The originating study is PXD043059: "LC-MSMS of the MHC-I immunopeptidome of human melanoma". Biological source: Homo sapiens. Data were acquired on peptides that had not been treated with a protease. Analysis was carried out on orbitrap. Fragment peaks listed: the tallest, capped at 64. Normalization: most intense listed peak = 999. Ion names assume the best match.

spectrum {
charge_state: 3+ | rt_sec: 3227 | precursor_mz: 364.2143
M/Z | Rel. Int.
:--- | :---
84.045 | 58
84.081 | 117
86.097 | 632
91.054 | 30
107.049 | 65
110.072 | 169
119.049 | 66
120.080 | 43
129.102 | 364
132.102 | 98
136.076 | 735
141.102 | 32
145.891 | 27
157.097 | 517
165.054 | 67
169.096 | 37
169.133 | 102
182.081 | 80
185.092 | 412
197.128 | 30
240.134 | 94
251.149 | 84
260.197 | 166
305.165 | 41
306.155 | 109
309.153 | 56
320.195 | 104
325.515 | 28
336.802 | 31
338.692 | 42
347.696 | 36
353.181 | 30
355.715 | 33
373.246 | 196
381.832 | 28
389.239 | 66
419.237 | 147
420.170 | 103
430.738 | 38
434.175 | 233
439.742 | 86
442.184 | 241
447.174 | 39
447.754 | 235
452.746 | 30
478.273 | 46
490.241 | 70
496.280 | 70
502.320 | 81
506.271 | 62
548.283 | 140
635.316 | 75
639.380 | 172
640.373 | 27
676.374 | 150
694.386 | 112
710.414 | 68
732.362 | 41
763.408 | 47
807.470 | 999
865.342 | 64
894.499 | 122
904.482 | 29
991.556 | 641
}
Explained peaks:
132.102 → y1
260.197 → y2
389.239 → y3
502.320 → y4
639.380 → y5
320.195 → y5²⁺
710.414 → y6
355.715 → y6²⁺
807.470 → y7
894.499 → y8
447.754 → y8²⁺
991.556 → y9
496.280 → y9²⁺
197.128 → b2
169.133 → a2
141.102 → int. PA-CO
157.097 → int. PS-CO
169.096 → int. PA
185.092 → int. PS
251.149 → int. HI
306.155 → int. PAH
353.181 → int. PSPA
419.237 → int. PAHI
490.241 → int. PSPAH
548.283 → int. PAHIE
676.374 → int. PAHIEK
84.045 → immonium E-H2O
84.081 → immonium K-NH3
86.097 → immonium L/I
110.072 → immonium H
Match: VPSPAHIEKL (99%)
Molecular formula: C50H83N13O14
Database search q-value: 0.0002
Taxon: Homo sapiens
Observed mass: 1089.621 Da
Residues whose order the peaks leave open: none